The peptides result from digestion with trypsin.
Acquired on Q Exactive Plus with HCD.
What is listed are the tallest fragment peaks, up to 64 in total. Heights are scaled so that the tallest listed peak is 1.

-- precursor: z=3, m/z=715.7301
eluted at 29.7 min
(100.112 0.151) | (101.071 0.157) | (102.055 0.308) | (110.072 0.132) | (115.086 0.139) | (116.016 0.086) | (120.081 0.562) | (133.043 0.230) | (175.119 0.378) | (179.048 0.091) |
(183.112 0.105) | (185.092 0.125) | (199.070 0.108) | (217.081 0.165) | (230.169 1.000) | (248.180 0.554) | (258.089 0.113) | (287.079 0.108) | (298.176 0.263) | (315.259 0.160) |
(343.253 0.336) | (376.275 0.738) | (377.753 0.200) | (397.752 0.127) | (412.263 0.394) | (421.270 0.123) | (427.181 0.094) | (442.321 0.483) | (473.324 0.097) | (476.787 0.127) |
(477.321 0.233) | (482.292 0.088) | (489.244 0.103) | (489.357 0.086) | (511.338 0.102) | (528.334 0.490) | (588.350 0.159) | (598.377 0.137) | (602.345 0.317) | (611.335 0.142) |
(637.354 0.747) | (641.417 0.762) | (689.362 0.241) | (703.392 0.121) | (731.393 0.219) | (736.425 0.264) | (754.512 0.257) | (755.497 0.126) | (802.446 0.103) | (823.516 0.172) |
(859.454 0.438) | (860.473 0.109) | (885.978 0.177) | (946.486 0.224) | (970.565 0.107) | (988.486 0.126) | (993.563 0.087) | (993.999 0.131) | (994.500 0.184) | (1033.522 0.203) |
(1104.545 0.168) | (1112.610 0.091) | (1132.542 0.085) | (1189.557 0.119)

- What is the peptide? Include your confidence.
  (tmt)-NIAIISEAASSGISLQADR 98%

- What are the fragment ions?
  intact tag = 230.17, b4 = 641.42, b3 = 528.33, y8 = 859.45, y1 = 175.12, imm E = 102.06, b5 = 754.51, y6 = 689.36, y9 = 946.49, y10 = 1033.52, b6-H2O = 823.52, y11 = 1104.55, imm Q = 101.07, b7 = 970.57, y7 = 802.45, y4 = 489.24

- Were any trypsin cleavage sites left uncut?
  No, none.

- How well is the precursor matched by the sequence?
  We calculate m/z 715.7286, so the error is +2.1 ppm.